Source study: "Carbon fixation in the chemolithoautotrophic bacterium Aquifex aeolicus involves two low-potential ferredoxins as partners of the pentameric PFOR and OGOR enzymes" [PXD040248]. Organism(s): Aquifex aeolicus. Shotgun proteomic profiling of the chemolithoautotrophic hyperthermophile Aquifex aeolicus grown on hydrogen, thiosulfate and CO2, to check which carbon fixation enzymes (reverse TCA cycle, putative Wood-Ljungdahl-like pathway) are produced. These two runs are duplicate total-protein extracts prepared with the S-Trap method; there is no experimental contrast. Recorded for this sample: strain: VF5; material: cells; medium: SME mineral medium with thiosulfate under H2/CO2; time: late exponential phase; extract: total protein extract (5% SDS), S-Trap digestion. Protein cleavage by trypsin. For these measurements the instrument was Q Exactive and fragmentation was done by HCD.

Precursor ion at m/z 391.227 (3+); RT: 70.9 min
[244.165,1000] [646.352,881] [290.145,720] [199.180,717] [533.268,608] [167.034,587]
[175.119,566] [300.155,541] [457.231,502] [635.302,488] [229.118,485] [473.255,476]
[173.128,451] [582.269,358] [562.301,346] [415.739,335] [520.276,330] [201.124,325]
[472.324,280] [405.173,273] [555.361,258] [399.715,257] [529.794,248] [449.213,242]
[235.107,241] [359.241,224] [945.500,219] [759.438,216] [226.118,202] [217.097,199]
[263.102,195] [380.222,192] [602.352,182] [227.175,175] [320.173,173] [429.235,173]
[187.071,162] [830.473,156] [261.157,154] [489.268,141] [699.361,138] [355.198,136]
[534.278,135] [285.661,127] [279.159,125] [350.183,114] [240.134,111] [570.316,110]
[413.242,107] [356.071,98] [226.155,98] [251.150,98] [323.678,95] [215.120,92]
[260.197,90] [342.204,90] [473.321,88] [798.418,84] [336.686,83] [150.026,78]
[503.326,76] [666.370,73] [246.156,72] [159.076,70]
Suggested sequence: IIDAIIKDDR
Confidence: confident
Not ruled out: none
Modified residues: none
Calculated monoisotopic mass: 1170.6608 Da
Matched intensity: 40%
Bonds covered: 9 of 9
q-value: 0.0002
Protein match: Porin (aq_1862, O67714)
Residues: 41-50
Observed mass: 1170.659 Da
Specificity: one end was not made by the enzyme
Order not shown by the fragments: none
Annotation: 175.119 [y1] | 290.145 [y2] | 405.173 [y3] | 533.268 [y4] | 646.352 [y5] | 323.678 [y5++] | 759.438 [y6] | 380.222 [y6++] | 830.473 [y7] | 415.739 [y7++] | 945.500 [y8] | 473.255 [y8++] | 529.794 [y9++] | 227.175 [b2] | 342.204 [b3] | 413.242 [b4] | 199.180 [a2] | 300.155 [int(IDA)]